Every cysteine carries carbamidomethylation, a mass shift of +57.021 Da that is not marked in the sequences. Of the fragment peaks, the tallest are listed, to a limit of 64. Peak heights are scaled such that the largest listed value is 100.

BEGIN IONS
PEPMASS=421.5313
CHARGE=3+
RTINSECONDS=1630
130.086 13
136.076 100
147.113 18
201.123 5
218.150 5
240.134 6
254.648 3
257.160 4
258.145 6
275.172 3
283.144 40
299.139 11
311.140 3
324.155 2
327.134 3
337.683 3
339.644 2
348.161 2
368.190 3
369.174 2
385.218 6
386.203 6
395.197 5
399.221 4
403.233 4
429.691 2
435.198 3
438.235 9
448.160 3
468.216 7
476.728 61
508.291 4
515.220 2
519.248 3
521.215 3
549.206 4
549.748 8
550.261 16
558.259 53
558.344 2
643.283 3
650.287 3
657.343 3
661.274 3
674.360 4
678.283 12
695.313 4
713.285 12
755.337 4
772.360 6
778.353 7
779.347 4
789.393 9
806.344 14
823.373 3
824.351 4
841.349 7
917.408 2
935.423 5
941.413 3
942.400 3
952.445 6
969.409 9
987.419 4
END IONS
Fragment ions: y1 at 147.113, y2 at 275.172, y3 at 403.233, y5 at 674.360, y5++ at 337.683, y6 at 789.393, y6++ at 395.197, y7 at 952.445, y7++ at 476.728, y8++ at 558.259, b2 at 311.140, y1-NH3 at 130.086, y2-H2O at 257.160, y2-NH3 at 258.145, y3-H2O at 385.218, y3-NH3 at 386.203, y5-NH3 at 657.343, y6-NH3 at 772.360, y7-NH3 at 935.423, y7-NH3++ at 468.216, y8-NH3++ at 549.748, a2 at 283.144, int YY-CO at 299.139, int YY at 327.134, int YDR at 435.198, int DRDQ at 515.220, Imm-Y at 136.076
Peptide candidates: {"FYYDRDQQK": "99%"}
Chemical formula: C57H79N15O18
Calculated monoisotopic mass: 1261.5728 Da
Error: -0.5 ppm
Intensity explained: 68%
Cleavages seen: 7 of 8
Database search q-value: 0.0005

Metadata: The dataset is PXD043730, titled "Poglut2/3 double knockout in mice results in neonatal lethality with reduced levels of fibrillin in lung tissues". Source organism: Mus musculus. Peptides were produced with trypsin as the protease. MS2 spectra: HCD, acquired on Q Exactive.